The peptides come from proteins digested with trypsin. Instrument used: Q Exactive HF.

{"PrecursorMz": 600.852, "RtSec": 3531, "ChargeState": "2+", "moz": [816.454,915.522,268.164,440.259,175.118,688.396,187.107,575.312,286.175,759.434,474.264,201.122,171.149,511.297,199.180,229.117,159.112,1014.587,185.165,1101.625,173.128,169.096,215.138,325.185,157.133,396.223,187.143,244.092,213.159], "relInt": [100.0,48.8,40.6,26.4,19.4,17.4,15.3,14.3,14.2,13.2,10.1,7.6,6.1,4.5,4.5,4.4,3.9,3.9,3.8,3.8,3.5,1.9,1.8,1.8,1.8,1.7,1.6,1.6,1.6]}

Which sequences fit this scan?
VSVVGALTGLER (99%)

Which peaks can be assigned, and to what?
816.454: y8, 915.522: y9, 268.164: b3-H2O, 175.118: y1, 688.396: y6, 187.107: b2, 575.312: y5, 286.175: b3, 759.434: y7, 474.264: y4, 159.112: a2, 1014.587: y10, 1101.625: y11, 169.096: b2-H2O, 215.138: internal-LT, 187.143: internal-LT-CO

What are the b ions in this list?
b2 and b3.

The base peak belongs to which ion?
The peak at m/z 816.454 is assigned to y8, which represents the last 8 residues (GALTGLER), charge 1+.

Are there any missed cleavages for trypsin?
Missed cleavages: none.